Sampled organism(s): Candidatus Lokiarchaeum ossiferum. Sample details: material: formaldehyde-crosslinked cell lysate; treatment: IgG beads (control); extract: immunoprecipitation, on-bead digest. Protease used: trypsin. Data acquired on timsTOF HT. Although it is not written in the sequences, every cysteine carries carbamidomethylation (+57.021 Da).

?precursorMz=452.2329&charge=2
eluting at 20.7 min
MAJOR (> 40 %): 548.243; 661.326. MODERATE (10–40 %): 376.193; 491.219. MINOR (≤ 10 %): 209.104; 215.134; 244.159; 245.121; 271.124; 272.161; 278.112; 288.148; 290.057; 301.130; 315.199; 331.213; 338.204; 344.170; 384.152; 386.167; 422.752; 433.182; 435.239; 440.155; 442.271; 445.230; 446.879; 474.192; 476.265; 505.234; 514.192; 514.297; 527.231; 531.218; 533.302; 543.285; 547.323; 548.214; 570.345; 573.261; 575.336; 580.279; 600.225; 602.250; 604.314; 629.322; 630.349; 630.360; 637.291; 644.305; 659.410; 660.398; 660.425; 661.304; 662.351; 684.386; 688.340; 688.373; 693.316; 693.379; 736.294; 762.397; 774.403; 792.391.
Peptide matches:
1. ELIGDNSR (confidence 99%)
Formula: C36H62N12O15
Precursor error: +6.1 ppm
Explained intensity: 59%
Bonds covered: 5 of 7
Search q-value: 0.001
Protein: GDP-mannose 4,6-dehydratase (NEF87_004320, A0ABY6HX93)
Position in protein: 273-280
Precursor neutral mass: 902.451 Da
Residues whose order the peaks leave open: N6-R8
Interpreted peaks:
ion	m/z
y3	376.193
y4	491.219
y5	548.243
y6	661.326
y7	774.403
y2-17	245.121
y4-17	474.192
y5-17	531.218
y6-17	644.305
b3-18	338.204